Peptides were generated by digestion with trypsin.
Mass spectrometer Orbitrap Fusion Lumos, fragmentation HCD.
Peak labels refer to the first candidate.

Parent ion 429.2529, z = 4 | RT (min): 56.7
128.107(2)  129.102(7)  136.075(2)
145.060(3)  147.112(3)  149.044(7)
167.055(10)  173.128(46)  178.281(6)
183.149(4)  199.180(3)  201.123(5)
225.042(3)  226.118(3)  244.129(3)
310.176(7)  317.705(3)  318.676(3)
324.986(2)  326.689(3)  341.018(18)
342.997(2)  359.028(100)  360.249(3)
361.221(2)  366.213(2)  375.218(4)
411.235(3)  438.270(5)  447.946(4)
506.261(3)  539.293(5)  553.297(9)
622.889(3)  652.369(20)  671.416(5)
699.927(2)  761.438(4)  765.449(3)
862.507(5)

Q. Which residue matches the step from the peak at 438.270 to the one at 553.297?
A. Measured gap 115.027 versus residue mass 115.027: a match to aspartate (D).

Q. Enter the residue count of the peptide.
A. It has 15 residues.

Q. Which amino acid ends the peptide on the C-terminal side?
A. Residue: lysine (K).

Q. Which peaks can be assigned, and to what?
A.
147.11  y1 +K
310.18  y2 +Y
438.27  y3 +K
553.30  y4 +D
652.37  y5 +V
326.69  y5^2
765.45  y6 +I
862.51  y7 +P
622.89  y10^2 +IRL
671.42  y11^2 +P
447.95  y11^3
699.93  y12^2 +G
201.12  b2 +SI
129.10  y1-H2O
173.13  a2
506.26  int VDKY
136.08  immonium Y

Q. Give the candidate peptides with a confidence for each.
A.
#1 SIDGPIRLPIVDKYK	0.99

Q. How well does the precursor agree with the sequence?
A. theoretical_mz=429.2529; error=0.0 ppm.

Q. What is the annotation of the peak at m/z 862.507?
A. Assignment for m/z 862.507: y7, i.e. the last 7 residues (PIVDKYK), charge 1+.

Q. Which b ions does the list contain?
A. b2.

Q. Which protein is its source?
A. Eukaryotic peptide chain release factor GTP-binding subunit ERF3B (GSPT2, Q8IYD1), residues 426 to 440.